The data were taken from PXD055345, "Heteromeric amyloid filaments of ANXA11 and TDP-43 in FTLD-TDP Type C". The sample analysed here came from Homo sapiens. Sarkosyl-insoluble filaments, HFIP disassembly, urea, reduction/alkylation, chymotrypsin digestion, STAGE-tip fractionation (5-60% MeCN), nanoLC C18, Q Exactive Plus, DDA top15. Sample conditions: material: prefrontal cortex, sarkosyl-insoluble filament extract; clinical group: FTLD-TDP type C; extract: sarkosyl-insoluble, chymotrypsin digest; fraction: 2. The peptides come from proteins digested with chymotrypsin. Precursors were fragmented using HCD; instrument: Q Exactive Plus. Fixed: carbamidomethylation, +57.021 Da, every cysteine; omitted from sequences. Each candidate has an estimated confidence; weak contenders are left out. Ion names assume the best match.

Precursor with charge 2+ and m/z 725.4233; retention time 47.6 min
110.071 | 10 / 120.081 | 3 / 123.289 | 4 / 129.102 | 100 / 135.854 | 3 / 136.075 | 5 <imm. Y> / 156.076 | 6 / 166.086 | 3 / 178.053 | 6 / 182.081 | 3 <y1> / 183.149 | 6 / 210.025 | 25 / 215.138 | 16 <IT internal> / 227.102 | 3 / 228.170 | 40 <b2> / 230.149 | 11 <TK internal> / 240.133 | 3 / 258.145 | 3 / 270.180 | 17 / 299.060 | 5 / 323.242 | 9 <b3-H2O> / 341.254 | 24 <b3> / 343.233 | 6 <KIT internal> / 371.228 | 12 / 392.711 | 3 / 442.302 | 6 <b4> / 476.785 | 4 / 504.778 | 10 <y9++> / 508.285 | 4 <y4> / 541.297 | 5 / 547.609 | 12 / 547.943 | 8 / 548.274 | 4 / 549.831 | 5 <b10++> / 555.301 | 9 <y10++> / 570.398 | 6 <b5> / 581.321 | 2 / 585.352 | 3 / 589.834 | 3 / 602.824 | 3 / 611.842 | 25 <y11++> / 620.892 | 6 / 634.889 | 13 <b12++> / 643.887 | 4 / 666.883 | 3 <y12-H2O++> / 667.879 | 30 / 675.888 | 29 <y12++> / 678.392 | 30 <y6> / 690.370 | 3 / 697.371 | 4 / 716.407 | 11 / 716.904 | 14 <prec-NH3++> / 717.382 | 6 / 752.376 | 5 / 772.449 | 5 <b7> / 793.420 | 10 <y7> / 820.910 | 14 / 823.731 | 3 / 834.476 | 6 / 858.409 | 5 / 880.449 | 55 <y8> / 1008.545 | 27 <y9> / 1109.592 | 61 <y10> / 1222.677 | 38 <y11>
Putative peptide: VKITKSDGIRGLY (0.99)
Modified residues: none
Backbone bonds with an ion: 10 of 12
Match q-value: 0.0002
Precursor neutral mass: 1448.832 Da
Residues whose order the peaks leave open: G8-I9, G11-L12